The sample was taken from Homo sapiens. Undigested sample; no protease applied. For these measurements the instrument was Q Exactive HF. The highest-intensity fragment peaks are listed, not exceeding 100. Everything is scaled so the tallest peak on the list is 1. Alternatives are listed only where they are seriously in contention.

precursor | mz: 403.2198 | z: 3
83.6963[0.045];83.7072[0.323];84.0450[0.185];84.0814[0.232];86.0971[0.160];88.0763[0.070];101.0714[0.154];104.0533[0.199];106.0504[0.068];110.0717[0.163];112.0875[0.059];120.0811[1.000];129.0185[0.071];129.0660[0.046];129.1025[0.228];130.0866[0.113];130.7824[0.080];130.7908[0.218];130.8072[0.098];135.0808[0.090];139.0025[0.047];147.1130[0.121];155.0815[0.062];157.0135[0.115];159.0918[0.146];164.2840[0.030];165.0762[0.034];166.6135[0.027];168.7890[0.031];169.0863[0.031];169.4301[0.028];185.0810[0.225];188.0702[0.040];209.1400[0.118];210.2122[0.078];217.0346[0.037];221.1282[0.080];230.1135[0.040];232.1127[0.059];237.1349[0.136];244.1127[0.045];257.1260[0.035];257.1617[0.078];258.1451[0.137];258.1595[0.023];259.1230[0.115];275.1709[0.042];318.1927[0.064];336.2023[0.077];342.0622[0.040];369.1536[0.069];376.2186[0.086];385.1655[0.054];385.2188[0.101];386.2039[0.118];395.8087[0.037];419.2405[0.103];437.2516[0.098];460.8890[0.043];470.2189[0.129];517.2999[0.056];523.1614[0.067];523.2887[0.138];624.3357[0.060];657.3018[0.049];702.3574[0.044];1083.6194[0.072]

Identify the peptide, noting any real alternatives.
HVVTFTFTQK, secure, 99%

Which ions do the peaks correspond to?
84.05 is immonium Q-NH3, 84.08 is immonium K-NH3, 101.07 is immonium Q, 110.07 is immonium H, 120.08 is immonium F, 129.10 is y1-H2O, 130.09 is y1-NH3, 147.11 is y1, 209.14 is a2, 237.13 is b2, 257.16 is y2-H2O, 258.15 is y2-NH3, 275.17 is y2, 318.19 is b3-H2O, 336.20 is b3, 376.22 is y3, 386.20 is y6^2, 419.24 is b4-H2O, 437.25 is b4, 523.29 is y4, 624.34 is y5

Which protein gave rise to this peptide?
E3 ubiquitin-protein ligase UBR2 (UBR2, Q8IWV8), residues 946 to 955.

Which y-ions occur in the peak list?
y1, y2, y3, y4, y5 and y6.